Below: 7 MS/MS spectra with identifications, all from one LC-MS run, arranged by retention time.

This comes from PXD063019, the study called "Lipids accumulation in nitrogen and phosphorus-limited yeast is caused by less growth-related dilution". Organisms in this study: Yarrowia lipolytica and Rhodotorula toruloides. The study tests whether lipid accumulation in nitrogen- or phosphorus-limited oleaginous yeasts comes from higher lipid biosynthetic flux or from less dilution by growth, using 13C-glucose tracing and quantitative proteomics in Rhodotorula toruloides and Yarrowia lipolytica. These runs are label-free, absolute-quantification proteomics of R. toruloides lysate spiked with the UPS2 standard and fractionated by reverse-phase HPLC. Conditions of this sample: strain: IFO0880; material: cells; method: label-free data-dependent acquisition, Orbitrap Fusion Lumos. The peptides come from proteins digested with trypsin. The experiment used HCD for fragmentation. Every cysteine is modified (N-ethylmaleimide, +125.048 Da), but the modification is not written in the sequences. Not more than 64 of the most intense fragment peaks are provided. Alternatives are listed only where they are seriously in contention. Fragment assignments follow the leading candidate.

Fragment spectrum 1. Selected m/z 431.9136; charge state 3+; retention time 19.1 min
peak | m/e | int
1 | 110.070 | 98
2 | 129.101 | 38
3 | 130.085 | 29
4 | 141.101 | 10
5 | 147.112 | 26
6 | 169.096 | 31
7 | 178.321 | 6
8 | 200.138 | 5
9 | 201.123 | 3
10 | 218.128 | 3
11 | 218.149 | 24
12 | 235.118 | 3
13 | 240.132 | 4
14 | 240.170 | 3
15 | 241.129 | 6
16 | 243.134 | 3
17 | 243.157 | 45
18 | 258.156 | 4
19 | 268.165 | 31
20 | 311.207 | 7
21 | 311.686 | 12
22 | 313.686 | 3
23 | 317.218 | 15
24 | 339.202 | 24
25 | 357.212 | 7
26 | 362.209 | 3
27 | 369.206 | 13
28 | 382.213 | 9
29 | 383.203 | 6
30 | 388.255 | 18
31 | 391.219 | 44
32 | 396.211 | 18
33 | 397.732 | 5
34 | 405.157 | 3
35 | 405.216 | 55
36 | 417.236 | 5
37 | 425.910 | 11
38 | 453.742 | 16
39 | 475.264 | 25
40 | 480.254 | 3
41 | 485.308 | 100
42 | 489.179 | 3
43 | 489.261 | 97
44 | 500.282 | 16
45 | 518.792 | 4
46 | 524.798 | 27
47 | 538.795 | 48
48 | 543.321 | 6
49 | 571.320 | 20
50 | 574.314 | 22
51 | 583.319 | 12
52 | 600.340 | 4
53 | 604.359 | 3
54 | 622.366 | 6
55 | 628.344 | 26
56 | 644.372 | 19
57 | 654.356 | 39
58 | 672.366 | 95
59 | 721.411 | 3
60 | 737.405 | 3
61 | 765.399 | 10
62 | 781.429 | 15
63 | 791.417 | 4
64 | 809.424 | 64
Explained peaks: 147.112 is y1; 218.149 is y2; 317.218 is y3; 388.255 is y4; 485.308 is y5; 243.157 is y5^2+; 622.366 is y6; 311.686 is y6^2+; 362.209 is y7^2+; 397.732 is y8^2+; 518.792 is y10^2+; 258.156 is b2; 500.282 is b4; 571.320 is b5; 672.366 is b6; 809.424 is b7; 405.216 is b7^2+; 453.742 is b8^2+; 489.261 is b9^2+; 538.795 is b10^2+; 574.314 is b11^2+; 129.101 is y1-18; 130.085 is y1-17; 200.138 is y2-18; 201.123 is y2-17; 241.129 is b2-17; 654.356 is b6-18; 791.417 is b7-18; 396.211 is b7-18^2+; 480.254 is b9-18^2+; 543.321 is a5; 644.372 is a6; 781.429 is a7; 425.910 is parent-18^3+; 141.101 is PA-28 internal; 169.096 is PA internal; 235.118 is HP internal; 243.134 is LE internal; 268.165 is PAV internal; 339.202 is PAVA internal; 110.070 is imm. H
Call: TRLEATHPAVAK, probability 99%
Formula: C56H96N18O17; Precursor neutral mass: 1292.719 Da

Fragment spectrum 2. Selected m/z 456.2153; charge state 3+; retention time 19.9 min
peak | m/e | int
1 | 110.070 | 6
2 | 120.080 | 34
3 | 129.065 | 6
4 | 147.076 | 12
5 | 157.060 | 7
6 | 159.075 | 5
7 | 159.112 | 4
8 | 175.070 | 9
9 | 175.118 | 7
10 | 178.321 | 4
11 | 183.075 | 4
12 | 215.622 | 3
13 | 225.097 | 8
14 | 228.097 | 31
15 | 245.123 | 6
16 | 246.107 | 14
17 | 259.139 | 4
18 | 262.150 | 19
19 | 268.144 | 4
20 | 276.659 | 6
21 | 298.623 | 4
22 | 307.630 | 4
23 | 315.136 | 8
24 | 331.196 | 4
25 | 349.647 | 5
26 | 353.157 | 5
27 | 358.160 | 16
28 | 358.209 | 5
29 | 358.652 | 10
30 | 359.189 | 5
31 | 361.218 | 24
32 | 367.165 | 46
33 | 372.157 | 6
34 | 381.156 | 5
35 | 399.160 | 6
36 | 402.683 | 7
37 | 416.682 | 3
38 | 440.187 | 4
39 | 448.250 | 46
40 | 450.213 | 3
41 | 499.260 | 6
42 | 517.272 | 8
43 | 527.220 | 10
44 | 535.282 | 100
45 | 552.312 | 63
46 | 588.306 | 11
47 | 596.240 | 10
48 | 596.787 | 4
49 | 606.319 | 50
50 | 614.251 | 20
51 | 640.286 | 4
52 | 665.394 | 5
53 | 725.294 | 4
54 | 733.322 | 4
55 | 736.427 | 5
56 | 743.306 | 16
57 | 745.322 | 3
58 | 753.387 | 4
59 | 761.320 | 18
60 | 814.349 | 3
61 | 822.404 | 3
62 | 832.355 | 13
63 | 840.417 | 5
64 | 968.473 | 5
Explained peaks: 175.118 is y1; 262.150 is y2; 361.218 is y3; 448.250 is y4; 535.282 is y5; 268.144 is y5^2+; 606.319 is y6; 753.387 is y7; 840.417 is y8; 968.473 is y9; 596.787 is y11^2+; 175.070 is b2; 399.160 is b4; 527.220 is b5; 614.251 is b6; 307.630 is b6^2+; 761.320 is b7; 832.355 is b8; 416.682 is b8^2+; 245.123 is y2-17; 215.622 is y4-18^2+; 517.272 is y5-18; 259.139 is y5-18^2+; 588.306 is y6-18; 822.404 is y8-18; 157.060 is b2-18; 596.240 is b6-18; 298.623 is b6-18^2+; 743.306 is b7-18; 372.157 is b7-18^2+; 814.349 is b8-18; 147.076 is a2; 733.322 is a7; 450.213 is parent-18^3+; 159.075 is AS internal; 225.097 is SH internal; 353.157 is SHQ internal; 440.187 is SSHQ internal; 110.070 is imm. H; 120.080 is imm. F
Call: SSSHQSFASSVSR, probability 99%
Formula: C55H87N19O22; Protein match: FGENESH: predicted gene_2.1 protein (FGENESH: predicted gene_2.1, A0A0K3CCS8); Location: 418-430; Species: Rhodotorula toruloides; Precursor neutral mass: 1365.624 Da
Probable co-eluting peptide: SSALPPPNK (2+, m/z 455.75): 246.107 is b3; 358.209 is y3; 359.189 is b4; 552.312 is y5; 665.394 is y6; 736.427 is y7

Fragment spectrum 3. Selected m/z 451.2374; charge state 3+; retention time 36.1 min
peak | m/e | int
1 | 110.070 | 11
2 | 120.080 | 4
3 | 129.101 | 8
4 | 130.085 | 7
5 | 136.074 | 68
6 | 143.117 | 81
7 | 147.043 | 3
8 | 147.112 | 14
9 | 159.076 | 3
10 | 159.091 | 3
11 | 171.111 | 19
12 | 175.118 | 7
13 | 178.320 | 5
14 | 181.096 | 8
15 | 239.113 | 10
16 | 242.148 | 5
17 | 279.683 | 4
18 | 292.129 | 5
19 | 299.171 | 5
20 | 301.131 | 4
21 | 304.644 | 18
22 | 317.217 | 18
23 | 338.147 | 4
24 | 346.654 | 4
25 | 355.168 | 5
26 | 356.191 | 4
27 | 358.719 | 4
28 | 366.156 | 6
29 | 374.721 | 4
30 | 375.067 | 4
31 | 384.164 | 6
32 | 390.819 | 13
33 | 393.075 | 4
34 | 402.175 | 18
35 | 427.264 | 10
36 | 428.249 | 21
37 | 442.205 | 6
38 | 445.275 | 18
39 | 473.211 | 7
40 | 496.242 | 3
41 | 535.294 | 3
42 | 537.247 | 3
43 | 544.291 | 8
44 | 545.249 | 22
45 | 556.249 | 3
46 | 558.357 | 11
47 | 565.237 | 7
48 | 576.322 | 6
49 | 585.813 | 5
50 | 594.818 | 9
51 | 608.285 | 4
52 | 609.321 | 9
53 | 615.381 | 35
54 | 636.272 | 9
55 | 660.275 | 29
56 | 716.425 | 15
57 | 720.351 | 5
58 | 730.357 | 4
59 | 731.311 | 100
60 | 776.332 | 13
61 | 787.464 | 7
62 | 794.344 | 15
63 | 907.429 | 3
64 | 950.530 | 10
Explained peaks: 147.112 is y1; 317.217 is y3; 445.275 is y4; 558.357 is y5; 279.683 is y5^2+; 615.381 is y6; 716.425 is y7; 358.719 is y7^2+; 787.464 is y8; 950.530 is y9; 544.291 is y10^2+; 594.818 is y11^2+; 402.175 is b3; 565.237 is b4; 636.272 is b5; 794.344 is b7; 907.429 is b8; 129.101 is y1-18; 130.085 is y1-17; 427.264 is y4-18; 428.249 is y4-17; 535.294 is y10-18^2+; 585.813 is y11-18^2+; 384.164 is b3-18; 776.332 is b7-18; 537.247 is a4; 143.117 is GL-28 internal; 159.076 is TG internal; 171.111 is GL internal; 239.113 is TH internal; 242.148 is LQ internal; 299.171 is GLQ internal; 301.131 is HY internal; 356.191 is GLQG internal; 473.211 is THYA internal; 110.070 is imm. H; 136.074 is imm. Y
Call: YTHYATGLQGIK, probability 99%
Formula: C62H94N16O18; Precursor neutral mass: 1350.690 Da

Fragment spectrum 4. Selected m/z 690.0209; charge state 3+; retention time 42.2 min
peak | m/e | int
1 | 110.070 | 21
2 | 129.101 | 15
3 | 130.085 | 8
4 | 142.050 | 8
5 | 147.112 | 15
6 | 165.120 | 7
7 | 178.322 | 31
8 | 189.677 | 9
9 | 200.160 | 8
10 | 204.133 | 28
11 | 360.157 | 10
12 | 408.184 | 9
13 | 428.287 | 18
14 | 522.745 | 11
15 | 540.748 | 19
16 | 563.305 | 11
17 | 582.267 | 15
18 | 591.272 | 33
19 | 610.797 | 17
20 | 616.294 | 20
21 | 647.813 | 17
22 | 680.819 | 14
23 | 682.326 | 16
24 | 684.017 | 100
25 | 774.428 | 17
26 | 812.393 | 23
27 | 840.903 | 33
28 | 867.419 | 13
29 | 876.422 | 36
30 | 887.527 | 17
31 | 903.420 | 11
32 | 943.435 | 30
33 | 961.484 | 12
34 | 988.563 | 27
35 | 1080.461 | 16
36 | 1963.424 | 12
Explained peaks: 147.112 is y1; 204.133 is y2; 774.428 is y8; 988.563 is y10; 943.435 is b12; 540.748 is b13^2+; 591.272 is b14^2+; 647.813 is b15^2+; 812.393 is b18^2+; 840.903 is b19^2+; 876.422 is b20^2+; 129.101 is y1-18; 130.085 is y1-17; 582.267 is b14-18^2+; 682.326 is b16-18^2+; 867.419 is b20-18^2+; 684.017 is parent-18^3+; 110.070 is imm. H
Call: RNATGGGSGGAGHTLSLEGALGK, probability 90%
Formula: C84H142N30O31; Protein match: BY PROTMAP: gi|472587392|gb|EMS24891.1| DNA topoisomerase 2-associated protein PAT1 [Rhodosporidium toruloides NP11] gi|647401322|emb|CDR47487.1| RHTO0S14e04192g1_1 [Rhodosporidium toruloides] (FGENESH: predicted gene_2.669, A0A0K3C7F9); Location: 535-557; Species: Rhodotorula toruloides; Precursor neutral mass: 2067.041 Da

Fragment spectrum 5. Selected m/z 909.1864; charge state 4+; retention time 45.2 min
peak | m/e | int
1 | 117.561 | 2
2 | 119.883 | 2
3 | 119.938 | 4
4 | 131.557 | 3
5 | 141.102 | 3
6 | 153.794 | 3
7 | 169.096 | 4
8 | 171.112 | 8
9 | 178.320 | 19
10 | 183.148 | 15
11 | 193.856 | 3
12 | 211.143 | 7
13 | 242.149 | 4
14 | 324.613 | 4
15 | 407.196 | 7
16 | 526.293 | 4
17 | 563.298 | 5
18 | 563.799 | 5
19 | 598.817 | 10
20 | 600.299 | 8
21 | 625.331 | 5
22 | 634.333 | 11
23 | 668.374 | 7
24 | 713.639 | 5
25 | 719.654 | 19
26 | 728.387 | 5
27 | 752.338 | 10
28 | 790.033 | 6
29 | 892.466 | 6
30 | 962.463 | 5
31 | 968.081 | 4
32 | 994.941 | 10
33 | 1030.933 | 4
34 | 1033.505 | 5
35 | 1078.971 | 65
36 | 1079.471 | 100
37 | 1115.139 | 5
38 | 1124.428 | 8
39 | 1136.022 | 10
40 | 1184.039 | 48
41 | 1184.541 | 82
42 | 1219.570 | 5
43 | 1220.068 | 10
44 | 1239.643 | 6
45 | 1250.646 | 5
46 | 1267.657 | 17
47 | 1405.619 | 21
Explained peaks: 407.196 is y3; 1124.428 is y10; 1405.619 is y13; 994.941 is y19^2+; 1078.971 is y21^2+; 719.654 is y21^3+; 1184.039 is y23^2+; 1219.570 is y24^2+; 171.112 is b2; 242.149 is b3; 600.299 is b6; 728.387 is b7; 563.298 is b11^2+; 598.817 is b12^2+; 1267.657 is b13; 634.333 is b13^2+; 1250.646 is b13-17; 625.331 is b13-18^2+; 141.102 is AP-28 internal; 169.096 is AP internal; 183.148 is PL-28 internal; 211.143 is PL internal; 563.799 is b11^2+ isotope; 1079.471 is y21^2+ isotope; 1184.541 is y23^2+ isotope; 1220.068 is y24^2+ isotope
Call: LGATEQKPTQAAAPLPASSSQGHPALSEAEEGDMEK, probability 90%
Formula: C152H245N43O58S; Protein match: BY PROTMAP: gi|472586348|gb|EMS23876.1| Dynamitin subunit 2 [Rhodosporidium toruloides NP11] gi|647397564|emb|CDR40685.1| RHTO0S05e06238g1_1 [Rhodosporidium toruloides] (FGENESH: predicted gene_12.114, A0A0K3CM90); Location: 236-271; Species: Rhodotorula toruloides; Precursor neutral mass: 3632.716 Da

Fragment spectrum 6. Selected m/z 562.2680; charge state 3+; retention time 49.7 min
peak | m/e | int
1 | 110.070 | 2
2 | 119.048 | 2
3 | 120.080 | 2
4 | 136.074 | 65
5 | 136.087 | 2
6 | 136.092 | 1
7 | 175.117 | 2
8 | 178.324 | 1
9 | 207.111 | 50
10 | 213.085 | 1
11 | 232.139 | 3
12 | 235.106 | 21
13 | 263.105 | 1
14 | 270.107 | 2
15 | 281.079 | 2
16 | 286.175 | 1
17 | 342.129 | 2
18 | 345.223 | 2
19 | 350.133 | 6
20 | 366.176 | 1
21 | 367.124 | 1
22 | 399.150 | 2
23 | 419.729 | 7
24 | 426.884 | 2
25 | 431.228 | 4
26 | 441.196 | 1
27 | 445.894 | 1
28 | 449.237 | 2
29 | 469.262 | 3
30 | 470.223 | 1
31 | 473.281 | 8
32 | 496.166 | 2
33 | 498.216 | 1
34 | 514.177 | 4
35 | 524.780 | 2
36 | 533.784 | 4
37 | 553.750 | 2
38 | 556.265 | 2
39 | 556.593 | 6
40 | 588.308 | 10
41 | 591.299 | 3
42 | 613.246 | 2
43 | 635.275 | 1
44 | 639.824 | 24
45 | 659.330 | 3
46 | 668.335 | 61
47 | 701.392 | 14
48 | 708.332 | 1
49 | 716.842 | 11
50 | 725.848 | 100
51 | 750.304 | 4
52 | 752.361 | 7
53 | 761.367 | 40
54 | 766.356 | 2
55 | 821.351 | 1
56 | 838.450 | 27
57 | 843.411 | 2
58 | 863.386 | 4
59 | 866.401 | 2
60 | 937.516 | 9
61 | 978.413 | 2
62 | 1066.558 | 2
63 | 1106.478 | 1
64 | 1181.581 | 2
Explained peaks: 175.117 is y1; 232.139 is y2; 345.223 is y3; 473.281 is y4; 588.308 is y5; 701.392 is y6; 838.450 is y7; 419.729 is y7^2+; 937.516 is y8; 469.262 is y8^2+; 1066.558 is y9; 533.784 is y9^2+; 1181.581 is y10; 591.299 is y10^2+; 639.824 is y11^2+; 668.335 is y12^2+; 445.894 is y12^3+; 725.848 is y13^2+; 761.367 is y14^2+; 235.106 is b2; 350.133 is b3; 524.780 is y9-18^2+; 659.330 is y12-18^2+; 716.842 is y13-18^2+; 752.361 is y14-18^2+; 207.111 is a2; 556.265 is parent-18^3+; 556.593 is parent-17^3+; 213.085 is PD internal; 270.107 is DGP internal; 342.129 is PDE internal; 366.176 is EVH internal; 399.150 is GPDE internal; 441.196 is PDEV internal; 110.070 is imm. H; 136.074 is imm. Y
Call: YADGPDEVHLDQLGR, probability 99%
Formula: C72H109N21O26; Precursor neutral mass: 1683.782 Da

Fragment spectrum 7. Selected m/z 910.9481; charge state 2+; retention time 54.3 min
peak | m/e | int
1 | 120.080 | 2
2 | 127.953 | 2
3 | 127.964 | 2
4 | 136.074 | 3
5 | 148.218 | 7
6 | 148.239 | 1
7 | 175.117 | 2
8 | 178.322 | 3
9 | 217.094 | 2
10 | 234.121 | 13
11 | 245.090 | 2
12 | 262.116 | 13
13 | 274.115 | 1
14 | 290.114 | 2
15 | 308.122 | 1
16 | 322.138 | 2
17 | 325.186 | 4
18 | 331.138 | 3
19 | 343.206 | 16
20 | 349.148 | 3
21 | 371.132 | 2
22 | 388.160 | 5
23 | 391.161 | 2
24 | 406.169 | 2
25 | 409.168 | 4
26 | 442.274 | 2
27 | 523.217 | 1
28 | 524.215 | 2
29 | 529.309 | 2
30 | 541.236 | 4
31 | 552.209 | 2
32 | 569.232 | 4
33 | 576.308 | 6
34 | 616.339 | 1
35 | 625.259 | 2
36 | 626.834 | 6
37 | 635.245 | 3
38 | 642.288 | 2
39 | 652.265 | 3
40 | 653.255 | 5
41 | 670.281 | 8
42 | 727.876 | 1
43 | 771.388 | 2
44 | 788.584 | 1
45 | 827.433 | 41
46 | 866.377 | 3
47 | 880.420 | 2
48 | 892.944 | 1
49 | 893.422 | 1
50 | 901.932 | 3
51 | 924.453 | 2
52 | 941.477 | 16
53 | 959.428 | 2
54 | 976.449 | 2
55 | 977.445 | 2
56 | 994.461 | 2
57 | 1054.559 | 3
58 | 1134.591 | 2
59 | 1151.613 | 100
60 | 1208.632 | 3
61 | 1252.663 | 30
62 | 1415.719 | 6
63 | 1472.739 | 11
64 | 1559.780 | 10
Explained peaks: 175.117 is y1; 343.206 is y3; 442.274 is y4; 529.309 is y5; 616.339 is y6; 827.433 is y8; 941.477 is y9; 1054.559 is y10; 1151.613 is y11; 576.308 is y11^2+; 1252.663 is y12; 626.834 is y12^2+; 1415.719 is y13; 1472.739 is y14; 1559.780 is y15; 262.116 is b2; 349.148 is b3; 406.169 is b4; 569.232 is b5; 670.281 is b6; 880.420 is b8; 994.461 is b9; 924.453 is y9-17; 1134.591 is y11-17; 727.876 is y14-18^2+; 771.388 is y15-18^2+; 245.090 is b2-17; 331.138 is b3-18; 388.160 is b4-18; 552.209 is b5-17; 652.265 is b6-18; 653.255 is b6-17; 976.449 is b9-18; 234.121 is a2; 541.236 is a5; 642.288 is a6; 901.932 is parent-18^2+; 290.114 is SGY-18 internal; 308.122 is SGY internal; 322.138 is GYT internal; 325.186 is PLN internal; 409.168 is SGYT internal; 120.080 is imm. F; 136.074 is imm. Y
Call: NFSGYTPLNPNSSVPAR, probability 99%
Formula: C80H121N23O26; Protein match: BY PROTMAP: gi|647399997|emb|CDR45054.1| RHTO0S10e04566g1_1 [Rhodosporidium toruloides] (FGENESH: predicted gene_6.218, A0A0K3CFZ4); Location: 616-632; Species: Rhodotorula toruloides; Precursor neutral mass: 1819.882 Da